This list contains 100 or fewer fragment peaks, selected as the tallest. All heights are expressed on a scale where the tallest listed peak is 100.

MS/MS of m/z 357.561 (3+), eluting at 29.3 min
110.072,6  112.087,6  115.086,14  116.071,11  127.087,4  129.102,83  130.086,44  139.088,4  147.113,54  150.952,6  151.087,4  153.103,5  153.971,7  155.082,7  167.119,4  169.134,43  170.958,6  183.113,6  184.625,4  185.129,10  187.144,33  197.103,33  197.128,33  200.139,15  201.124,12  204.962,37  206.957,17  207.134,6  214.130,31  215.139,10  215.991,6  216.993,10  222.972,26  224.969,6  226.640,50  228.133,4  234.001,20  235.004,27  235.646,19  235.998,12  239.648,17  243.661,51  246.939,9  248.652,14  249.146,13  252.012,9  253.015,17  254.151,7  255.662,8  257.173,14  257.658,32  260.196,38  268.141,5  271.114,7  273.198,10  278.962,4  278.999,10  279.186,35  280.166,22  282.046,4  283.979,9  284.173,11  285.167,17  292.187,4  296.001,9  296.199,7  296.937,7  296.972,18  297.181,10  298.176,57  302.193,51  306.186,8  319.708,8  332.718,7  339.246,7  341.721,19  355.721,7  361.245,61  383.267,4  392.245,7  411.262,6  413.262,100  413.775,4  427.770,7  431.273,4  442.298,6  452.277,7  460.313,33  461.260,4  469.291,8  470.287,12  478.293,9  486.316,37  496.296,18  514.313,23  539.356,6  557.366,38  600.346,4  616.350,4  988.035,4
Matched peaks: y1 +K 147.113 | y2 +L 260.196 | y3 +T 361.245 | y4 +V 460.313 | y5 +P 557.366 | y5^2 279.186 | b2 +GR 214.130 | b3 +A 285.167 | b4 +K 413.262 | b4^2 207.134 | b5 +T 514.313 | b5^2 257.658 | b6^2 +P 306.186 | b7^2 +V 355.721 | y1-H2O 129.102 | y1-NH3 130.086 | y4-H2O 442.298 | y5-H2O 539.356 | b2-NH3 197.103 | b3-NH3 268.141 | b5-H2O 496.296 | b5-H2O^2 248.652 | b5-NH3^2 249.146 | b6-H2O^2 297.181 | a3 257.173 | a5 486.316 | internal-TPV-H2O 280.166 | internal-TPV 298.176 | internal-PVTL 411.262 | imm(R-NH3) 112.087
Proposed peptide: GRAKTPVTLK (almost certain)
Modifications: none | Chemical formula: C47H87N15O13 | Theoretical neutral mass: 1069.6608 Da | Bonds covered: 8 of 9 | Neutral mass: 1069.661 Da | Order taken from the database: G1-R2

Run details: Derived from Homo sapiens. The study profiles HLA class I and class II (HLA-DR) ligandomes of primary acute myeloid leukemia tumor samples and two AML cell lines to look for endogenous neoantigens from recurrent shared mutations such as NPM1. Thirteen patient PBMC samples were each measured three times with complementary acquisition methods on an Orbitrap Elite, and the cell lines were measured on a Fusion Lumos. Recorded for this sample: material: peripheral blood mononuclear cells; clinical group: acute myeloid leukemia; extract: HLA-bound peptides (immunoprecipitation). No enzymatic digestion preceded the measurement of these peptides. Dissociation method: HCD.